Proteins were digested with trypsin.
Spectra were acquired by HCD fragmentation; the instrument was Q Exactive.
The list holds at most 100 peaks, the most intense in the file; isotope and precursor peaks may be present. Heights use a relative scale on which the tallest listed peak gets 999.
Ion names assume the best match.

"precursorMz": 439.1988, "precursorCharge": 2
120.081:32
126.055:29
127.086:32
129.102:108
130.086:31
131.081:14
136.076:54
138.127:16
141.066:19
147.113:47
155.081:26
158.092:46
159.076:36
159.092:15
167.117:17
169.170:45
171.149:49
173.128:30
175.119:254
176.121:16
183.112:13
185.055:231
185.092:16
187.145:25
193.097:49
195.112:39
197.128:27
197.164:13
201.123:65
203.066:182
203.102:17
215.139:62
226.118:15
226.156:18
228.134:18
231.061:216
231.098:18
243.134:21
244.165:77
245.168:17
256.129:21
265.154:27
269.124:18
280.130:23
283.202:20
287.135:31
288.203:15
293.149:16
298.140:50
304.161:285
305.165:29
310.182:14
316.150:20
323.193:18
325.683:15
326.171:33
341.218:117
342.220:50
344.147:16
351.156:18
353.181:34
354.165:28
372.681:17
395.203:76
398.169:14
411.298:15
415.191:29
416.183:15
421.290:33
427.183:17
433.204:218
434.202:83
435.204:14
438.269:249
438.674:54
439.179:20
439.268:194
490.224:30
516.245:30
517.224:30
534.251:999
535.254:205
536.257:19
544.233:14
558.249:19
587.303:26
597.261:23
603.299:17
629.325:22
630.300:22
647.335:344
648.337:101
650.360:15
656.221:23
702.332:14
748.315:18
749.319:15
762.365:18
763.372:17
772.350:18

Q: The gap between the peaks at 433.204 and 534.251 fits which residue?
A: Peak-to-peak difference 101.047; matches threonine (T), residue mass 101.048.

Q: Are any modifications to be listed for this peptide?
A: No modification to report.

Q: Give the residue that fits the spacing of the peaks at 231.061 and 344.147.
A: Subtraction gives 113.086, which matches the residue mass of leucine or isoleucine (L/I) (113.084).

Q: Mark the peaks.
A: y1 +R 175.119; y2 +E 304.161; y3 +E 433.204; y4 +T 534.251; y5 +I 647.335; y6 +D 762.365; b2 +DD 231.061; b3 +I 344.147; y1-NH3 158.092; y2-NH3 287.135; y3-H2O 415.191; y4-H2O 516.245; y4-NH3 517.224; y5-H2O 629.325; y6-H2O^2 372.681; b4-H2O 427.183; a2 203.066; a3 316.150; IT-CO internal 187.145; IT-H2O internal 197.128; TE-CO internal 203.102; IT internal 215.139; TE internal 231.098; y1 13C 176.121; y2 13C 305.165; y4 13C 535.254; y4 13C2 536.257; y5 13C 648.337; y6 13C 763.372

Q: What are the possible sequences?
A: DDITEER, probability 99%

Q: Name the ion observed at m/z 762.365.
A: Assignment for m/z 762.365: y6, i.e. the last 6 residues (DITEER), charge 1+.